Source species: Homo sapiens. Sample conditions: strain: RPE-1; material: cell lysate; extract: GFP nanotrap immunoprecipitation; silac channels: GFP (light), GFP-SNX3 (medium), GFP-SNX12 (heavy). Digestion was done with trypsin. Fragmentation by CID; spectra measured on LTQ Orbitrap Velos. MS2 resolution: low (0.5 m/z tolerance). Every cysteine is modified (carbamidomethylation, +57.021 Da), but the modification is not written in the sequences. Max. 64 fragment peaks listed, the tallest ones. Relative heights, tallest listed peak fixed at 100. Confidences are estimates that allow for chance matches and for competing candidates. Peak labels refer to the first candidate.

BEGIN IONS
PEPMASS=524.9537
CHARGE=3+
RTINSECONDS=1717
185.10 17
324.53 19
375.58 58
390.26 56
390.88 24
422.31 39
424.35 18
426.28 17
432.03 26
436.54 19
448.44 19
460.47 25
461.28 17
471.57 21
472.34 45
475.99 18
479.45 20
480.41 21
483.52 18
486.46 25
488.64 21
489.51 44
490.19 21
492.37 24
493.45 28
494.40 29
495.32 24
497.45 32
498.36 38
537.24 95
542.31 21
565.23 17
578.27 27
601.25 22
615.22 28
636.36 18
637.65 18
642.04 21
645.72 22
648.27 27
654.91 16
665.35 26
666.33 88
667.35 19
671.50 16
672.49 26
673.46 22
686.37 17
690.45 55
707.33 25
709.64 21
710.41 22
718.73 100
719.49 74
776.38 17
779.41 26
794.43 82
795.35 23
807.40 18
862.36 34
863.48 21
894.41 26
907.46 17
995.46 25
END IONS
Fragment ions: 185.10 y1; 422.31 y3; 537.24 y4; 666.33 y5; 779.41 y6; 390.26 y6^2; 894.41 y7; 995.46 y8; 498.36 y8^2; 642.04 y11^2; 690.45 y12^2; 718.73 y13^2; 578.27 b6; 794.43 b8; 907.46 b9; 648.27 y5-H2O; 776.38 b8-H2O; 667.35 y5 M+1; 795.35 b8 M+1
Best candidate: K(+8)GPSTVTDLEDTK(+8)R(+10), probability 99%
PTMs: a heavy SILAC label on K1, a heavy SILAC label on K13 and a heavy SILAC label on R14; Molecular formula: C46[13C]18H111N11[15N]8O25; Matched intensity: 42%; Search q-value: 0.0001; Organism: Homo sapiens; Order taken from the database: S4-V6, T12-K13